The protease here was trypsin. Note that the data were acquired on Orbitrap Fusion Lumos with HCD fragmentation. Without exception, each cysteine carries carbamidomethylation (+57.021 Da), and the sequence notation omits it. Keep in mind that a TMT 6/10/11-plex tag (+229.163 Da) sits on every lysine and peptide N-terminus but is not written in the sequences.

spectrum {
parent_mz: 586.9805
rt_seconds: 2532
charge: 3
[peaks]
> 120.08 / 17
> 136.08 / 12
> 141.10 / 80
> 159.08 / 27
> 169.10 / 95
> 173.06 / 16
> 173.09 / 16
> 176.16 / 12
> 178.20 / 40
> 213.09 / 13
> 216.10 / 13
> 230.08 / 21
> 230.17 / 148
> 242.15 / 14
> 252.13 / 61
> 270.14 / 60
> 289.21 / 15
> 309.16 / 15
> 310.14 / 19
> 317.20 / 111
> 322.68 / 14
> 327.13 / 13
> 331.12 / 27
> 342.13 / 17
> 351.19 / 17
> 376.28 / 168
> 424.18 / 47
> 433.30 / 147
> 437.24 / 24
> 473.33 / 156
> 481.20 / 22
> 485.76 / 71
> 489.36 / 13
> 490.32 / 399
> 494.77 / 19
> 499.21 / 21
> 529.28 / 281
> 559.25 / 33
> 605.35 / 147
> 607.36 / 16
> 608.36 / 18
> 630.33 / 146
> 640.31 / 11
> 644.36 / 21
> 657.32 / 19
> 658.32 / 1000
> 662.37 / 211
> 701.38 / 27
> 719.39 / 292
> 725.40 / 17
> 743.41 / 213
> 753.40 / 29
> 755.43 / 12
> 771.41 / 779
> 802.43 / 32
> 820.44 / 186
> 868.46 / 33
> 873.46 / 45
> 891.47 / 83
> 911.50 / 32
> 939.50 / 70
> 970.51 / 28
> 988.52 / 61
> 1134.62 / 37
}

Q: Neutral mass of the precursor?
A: A neutral mass of 1757.920 Da follows from (m/z − 1.00728) × 3.

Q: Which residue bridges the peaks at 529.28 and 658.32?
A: Difference 129.04, in line with glutamate (E) (residue mass 129.04).

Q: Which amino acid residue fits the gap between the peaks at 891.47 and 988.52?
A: The residue mass of proline (P) is 97.05, which matches the gap of 97.05.

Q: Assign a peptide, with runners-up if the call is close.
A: SPDELPATGGDGGK (very strong, 99%)

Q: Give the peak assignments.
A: 141.10 [internal-PA-CO]; 159.08 [internal-TG]; 169.10 [internal-PA]; 173.06 [internal-GD]; 173.09 [internal-AT]; 213.09 [internal-PD]; 216.10 [internal-TGG]; 230.08 [internal-GGD]; 230.17 [intact tag]; 252.13 [internal-PAT-H2O]; 270.14 [internal-PAT]; 289.21 [a1]; 317.20 [b1]; 322.68 [y5-H2O^2]; 331.12 [internal-TGGD]; 342.13 [internal-PDE]; 351.19 [y6-H2O^2]; 376.28 [y1]; 433.30 [y2]; 437.24 [y8-H2O^2]; 485.76 [y9-H2O^2]; 490.32 [y3]; 494.77 [y9^2]; 499.21 [internal-PATGGD]; 529.28 [b3]; 605.35 [y4]; 630.33 [a4]; 640.31 [b4-H2O]; 644.36 [y5-H2O]; 658.32 [b4]; 662.37 [y5]; 701.38 [y6-H2O]; 719.39 [y6]; 743.41 [a5]; 753.40 [b5-H2O]; 771.41 [b5]; 802.43 [y7-H2O]; 820.44 [y7]; 868.46 [b6]; 873.46 [y8-H2O]; 891.47 [y8]; 911.50 [a7]; 939.50 [b7]; 970.51 [y9-H2O]; 988.52 [y9]

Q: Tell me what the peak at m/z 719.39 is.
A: m/z 719.39 is labelled y6, which refers to the last 6 residues (GGDGGK), charge 1+.

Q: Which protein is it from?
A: Protein diaphanous homolog 1 (Diaph1, O08808), residues 22 to 35.